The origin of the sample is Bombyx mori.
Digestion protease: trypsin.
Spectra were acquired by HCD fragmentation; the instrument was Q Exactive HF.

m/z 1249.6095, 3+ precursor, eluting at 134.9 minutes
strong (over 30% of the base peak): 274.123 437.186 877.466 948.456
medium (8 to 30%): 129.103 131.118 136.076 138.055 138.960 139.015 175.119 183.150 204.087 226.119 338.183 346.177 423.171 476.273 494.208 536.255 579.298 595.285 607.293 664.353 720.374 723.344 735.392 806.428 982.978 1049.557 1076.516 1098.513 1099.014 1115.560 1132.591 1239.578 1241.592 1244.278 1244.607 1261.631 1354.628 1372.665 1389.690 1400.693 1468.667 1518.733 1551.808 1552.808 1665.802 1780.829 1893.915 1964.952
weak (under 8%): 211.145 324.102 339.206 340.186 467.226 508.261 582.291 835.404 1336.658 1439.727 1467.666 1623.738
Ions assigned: 129.103 (a1), 136.076 (imm Y), 175.119 (y1), 226.119 (b2-H2O), 338.183 (y2), 339.206 (b3-H2O), 340.186 (internal PLE), 467.226 (y3), 582.291 (internal PEQQV), 595.285 (y4), 723.344 (y5), 948.456 (y7), 1049.557 (b9-NH3), 1076.516 (y8), 1098.513 (y17(2+)), 1239.578 (y9), 1467.666 (y11), 1468.667 (y11+i), 1551.808 (b13), 1552.808 (b13+i)
Best match: (+57.02)-VSLKPEQQVEDQLPLEQNFNNYQPQQQEYR, low, 40%
Precursor neutral mass: 3745.807 Da